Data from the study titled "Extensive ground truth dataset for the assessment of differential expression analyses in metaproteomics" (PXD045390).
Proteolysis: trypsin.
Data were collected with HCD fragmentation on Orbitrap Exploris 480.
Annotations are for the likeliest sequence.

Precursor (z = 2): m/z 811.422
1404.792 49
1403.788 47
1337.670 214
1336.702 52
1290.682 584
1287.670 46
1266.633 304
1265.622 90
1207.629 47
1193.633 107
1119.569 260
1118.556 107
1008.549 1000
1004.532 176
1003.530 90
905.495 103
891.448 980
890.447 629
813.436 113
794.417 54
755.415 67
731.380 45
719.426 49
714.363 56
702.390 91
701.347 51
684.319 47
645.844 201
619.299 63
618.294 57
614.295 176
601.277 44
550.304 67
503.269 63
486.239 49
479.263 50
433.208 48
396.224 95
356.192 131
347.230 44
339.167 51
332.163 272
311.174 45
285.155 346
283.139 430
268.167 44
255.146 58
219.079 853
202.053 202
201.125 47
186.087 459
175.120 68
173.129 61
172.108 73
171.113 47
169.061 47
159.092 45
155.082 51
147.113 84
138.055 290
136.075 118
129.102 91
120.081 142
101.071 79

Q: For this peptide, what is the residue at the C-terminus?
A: It is lysine (K).

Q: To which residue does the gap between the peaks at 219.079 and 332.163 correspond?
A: Delta = 113.084; match: leucine or isoleucine (L/I) (residue mass 113.084).

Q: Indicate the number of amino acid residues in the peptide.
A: Its length is 16 residues.

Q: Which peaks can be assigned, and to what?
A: 147.113 y1 +K | 347.230 y3 +TV | 755.415 y7 | 1008.549 y10 +PVG | 1193.633 y12 +GQ | 1290.682 y13 +P | 645.844 y13 2+ | 1403.788 y14 +L | 702.390 y14 2+ | 219.079 b2 +AM[+15.9949] | 332.163 b3 +L | 486.239 b5 +PG | 614.295 b6 +Q | 129.102 y1-H2O | 794.417 y8-H2O | 1119.569 y11-NH3 | 155.082 b2-CH4SO | 268.167 b3-CH4SO | 283.139 int PGQ | 311.174 int PVGG | 396.224 int LPGQ | 479.263 int PGQPV | 101.071 imm. Q | 120.081 imm. F | 1404.792 y14 isotope

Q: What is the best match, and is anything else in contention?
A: AM[+15.9949]LPGQPVGGGFFTVK (0.99)
Further peaks fit a co-eluting peptide: ANVAFDIPQFNGTAR, 2+, precursor 810.91. Ions: 175.120 y1 | 186.087 b2 | 285.155 b3 | 356.192 b4 | 618.294 b6 | 890.447 y8 | 1003.530 y9 | 1118.556 y10 | 1265.622 y11